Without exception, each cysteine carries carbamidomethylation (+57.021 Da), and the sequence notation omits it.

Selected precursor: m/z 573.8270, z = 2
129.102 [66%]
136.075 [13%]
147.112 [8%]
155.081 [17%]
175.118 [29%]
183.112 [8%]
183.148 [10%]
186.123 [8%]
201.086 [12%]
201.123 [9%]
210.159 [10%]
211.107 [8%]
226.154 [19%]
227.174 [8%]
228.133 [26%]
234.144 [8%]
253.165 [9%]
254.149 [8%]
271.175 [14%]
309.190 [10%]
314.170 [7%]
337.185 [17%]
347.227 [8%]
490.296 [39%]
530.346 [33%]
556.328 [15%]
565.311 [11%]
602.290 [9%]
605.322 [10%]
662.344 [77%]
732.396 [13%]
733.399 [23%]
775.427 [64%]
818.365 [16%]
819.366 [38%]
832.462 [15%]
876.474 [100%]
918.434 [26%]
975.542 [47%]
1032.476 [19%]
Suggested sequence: (carb)-KVTLGDTLTR (confidence 0.99)
Molecular formula: C48H87N15O17; Explained intensity: 48%; Protein match: Apoptotic chromatin condensation inducer in the nucleus (ACIN1, Q9UKV3); Location: 970-979; Neutral mass: 1145.639 Da; Residues the ladder does not order: T7-T9
Marked peaks: 175.118: y1 | 183.112: VT-H2O internal | 201.123: VT internal | 253.165: b2-H2O | 254.149: b2-NH3 | 271.175: b2 | 490.296: y4 | 565.311: parent-NH3++ | 605.322: y5 | 662.344: y6 | 775.427: y7 | 876.474: y8 | 975.542: y9

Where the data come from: The biological source of the sample is Homo sapiens. Sample conditions: clinical group: histologically normal; time: fetal; material: testis; extract: basic reversed-phase peptide fractionation; method: basic reversed-phase fractionation, LTQ Orbitrap Elite; fraction: 17. Proteins were proteolysed with trypsin. Fragmentation by HCD.